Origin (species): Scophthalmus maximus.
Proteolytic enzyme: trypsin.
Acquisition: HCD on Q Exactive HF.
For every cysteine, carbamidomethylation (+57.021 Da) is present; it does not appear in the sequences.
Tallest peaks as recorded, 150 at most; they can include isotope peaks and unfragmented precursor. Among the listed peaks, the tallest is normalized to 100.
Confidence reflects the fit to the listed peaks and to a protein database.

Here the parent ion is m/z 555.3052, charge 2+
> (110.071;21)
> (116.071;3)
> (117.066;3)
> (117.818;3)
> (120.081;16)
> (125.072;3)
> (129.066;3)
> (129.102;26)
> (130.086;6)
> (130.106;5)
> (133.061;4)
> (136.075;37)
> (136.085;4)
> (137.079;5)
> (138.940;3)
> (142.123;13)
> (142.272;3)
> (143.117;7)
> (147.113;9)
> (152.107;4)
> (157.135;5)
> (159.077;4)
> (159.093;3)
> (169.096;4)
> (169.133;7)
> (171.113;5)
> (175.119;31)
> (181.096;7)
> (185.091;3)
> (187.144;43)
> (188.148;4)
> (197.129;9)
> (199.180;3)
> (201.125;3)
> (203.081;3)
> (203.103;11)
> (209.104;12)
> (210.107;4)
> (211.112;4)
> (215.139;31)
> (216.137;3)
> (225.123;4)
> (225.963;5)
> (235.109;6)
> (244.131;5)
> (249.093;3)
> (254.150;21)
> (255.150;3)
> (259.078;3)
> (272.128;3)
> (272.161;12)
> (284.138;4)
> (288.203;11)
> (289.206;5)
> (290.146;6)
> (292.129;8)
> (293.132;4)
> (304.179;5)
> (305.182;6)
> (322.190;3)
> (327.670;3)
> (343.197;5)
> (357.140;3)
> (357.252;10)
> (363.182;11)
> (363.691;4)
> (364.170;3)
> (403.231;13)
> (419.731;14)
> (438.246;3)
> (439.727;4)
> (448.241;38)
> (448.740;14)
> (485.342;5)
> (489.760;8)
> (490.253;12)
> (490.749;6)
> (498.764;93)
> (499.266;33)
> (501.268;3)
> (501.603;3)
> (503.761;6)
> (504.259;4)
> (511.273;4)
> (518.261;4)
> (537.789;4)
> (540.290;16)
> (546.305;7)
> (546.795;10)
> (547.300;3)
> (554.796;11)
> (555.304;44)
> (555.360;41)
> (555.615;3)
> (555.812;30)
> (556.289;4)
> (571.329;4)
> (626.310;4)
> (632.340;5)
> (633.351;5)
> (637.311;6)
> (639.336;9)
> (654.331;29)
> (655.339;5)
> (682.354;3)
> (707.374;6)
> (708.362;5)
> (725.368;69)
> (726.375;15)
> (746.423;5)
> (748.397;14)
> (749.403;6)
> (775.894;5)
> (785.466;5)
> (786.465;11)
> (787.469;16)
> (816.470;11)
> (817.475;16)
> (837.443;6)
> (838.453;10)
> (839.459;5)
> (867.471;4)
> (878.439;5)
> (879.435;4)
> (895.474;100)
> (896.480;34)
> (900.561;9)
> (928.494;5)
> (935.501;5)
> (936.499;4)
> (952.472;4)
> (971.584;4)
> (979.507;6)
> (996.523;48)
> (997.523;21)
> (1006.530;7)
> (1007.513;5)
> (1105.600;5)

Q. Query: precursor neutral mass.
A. Using (m/z − 1.00728) × 2, the mass is 1108.596 Da.

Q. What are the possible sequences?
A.
* ITGLANHLDR	almost certain, 99%

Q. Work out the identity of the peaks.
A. 110.071 Imm-H, 143.117 int. GL-CO, 159.077 int. TG, 171.113 int. GL, 175.119 y1, 187.144 a2, 188.148 a2+i, 197.129 b2-H2O, 215.139 b2, 254.150 b3-H2O, 272.161 b3, 290.146 y2, 327.670 y5²⁺, 343.197 int. TGLA, 403.231 y3, 419.731 y7²⁺, 439.727 y8-NH3²⁺, 448.241 y8²⁺, 448.740 y8²⁺+i, 489.760 y9-H2O²⁺, 490.253 y9-NH3²⁺, 498.764 y9²⁺, 499.266 y9²⁺+i, 540.290 y4, 546.305 precursor-H2O²⁺, 546.795 precursor-NH3²⁺, 547.300 precursor-NH3²⁺+i, 555.304 precursor²⁺, 637.311 y5-NH3, 654.331 y5, 655.339 y5+i, 725.368 y6, 726.375 y6+i, 838.453 y7, 839.459 y7+i, 895.474 y8, 896.480 y8+i, 935.501 b9, 936.499 b9+i, 996.523 y9, 997.523 y9+i

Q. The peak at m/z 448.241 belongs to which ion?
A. m/z 448.241 = y8²⁺; the last 8 residues (GLANHLDR), charge 2+.

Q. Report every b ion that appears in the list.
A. b2, b3 and b9.

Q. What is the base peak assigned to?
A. m/z 895.474 is assigned as y8, that is, the last 8 residues (GLANHLDR), charge 1+.

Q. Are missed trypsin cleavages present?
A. No.